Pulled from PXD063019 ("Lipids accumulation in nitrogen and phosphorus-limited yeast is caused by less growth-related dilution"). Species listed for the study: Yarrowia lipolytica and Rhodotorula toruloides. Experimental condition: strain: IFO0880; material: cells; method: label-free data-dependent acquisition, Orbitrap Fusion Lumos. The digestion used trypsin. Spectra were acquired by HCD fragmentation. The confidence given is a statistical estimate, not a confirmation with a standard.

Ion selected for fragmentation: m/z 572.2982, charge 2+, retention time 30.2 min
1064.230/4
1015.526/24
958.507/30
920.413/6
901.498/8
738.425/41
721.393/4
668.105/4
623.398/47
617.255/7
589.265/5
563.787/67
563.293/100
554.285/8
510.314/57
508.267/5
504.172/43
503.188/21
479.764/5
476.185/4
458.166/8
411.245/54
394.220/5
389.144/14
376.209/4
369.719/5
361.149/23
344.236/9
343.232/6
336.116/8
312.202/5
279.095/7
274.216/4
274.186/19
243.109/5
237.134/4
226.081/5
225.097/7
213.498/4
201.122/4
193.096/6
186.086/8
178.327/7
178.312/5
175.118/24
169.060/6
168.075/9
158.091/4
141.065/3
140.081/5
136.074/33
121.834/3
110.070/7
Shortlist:
* QGGYDIVHVR | 99%
Calculated monoisotopic mass: 1142.5833 Da
Bond coverage: 9 of 9
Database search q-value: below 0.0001
Neutral mass: 1142.582 Da
Cleavage: one end was not made by the enzyme
Peak assignments: 175.118 -> y1, 274.186 -> y2, 411.245 -> y3, 510.314 -> y4, 623.398 -> y5, 312.202 -> y5++, 738.425 -> y6, 369.719 -> y6++, 901.498 -> y7, 958.507 -> y8, 479.764 -> y8++, 1015.526 -> y9, 508.267 -> y9++, 186.086 -> b2, 243.109 -> b3, 394.220 -> y3-NH3, 721.393 -> y6-NH3, 168.075 -> b2-H2O, 169.060 -> b2-NH3, 225.097 -> b3-H2O, 226.081 -> b3-NH3, 389.144 -> b4-NH3, 503.188 -> b5-H2O, 504.172 -> b5-NH3, 617.255 -> b6-NH3, 158.091 -> a2, 563.293 -> prec-H2O++, 563.787 -> prec-NH3++, 237.134 -> internal-VH, 279.095 -> internal-YD, 336.116 -> internal-GYD, 110.070 -> H immonium, 136.074 -> Y immonium